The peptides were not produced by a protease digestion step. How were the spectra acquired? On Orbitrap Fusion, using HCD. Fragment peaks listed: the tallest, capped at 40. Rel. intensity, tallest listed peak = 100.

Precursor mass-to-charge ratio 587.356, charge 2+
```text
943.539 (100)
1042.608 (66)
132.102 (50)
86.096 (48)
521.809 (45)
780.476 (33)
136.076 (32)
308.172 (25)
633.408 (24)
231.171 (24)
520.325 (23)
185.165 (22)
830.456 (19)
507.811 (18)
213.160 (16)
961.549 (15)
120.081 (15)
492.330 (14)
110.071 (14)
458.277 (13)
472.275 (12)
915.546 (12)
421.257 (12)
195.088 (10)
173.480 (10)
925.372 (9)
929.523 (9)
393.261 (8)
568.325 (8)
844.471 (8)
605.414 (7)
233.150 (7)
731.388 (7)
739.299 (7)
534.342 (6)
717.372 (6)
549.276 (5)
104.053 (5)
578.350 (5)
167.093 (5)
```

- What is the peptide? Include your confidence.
  VLLGHIFYVL
Certainty: 0.99

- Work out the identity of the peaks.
  943.539  b8
1042.608  b9
132.102  y1
86.096  L/I immonium
521.809  b9^2
780.476  b7
136.076  Y immonium
308.172  LGH internal
633.408  b6
231.171  y2
520.325  b5
185.165  a2
213.160  b2
961.549  y8
120.081  F immonium
492.330  a5
110.071  H immonium
472.275  b8^2
915.546  a8
421.257  LLGH internal
195.088  GH internal
605.414  a6
578.350  precursor-H2O^2
167.093  GH-CO internal

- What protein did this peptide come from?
  MAU2 chromatid cohesion factor homolog (MAU2, Q9Y6X3), residues 503 to 512.

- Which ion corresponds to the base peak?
  m/z 943.539: b8, the first 8 residues (VLLGHIFY), charge 1+.

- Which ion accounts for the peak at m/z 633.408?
  That's b6 at m/z 633.408, in other words the first 6 residues (VLLGHI), charge 1+.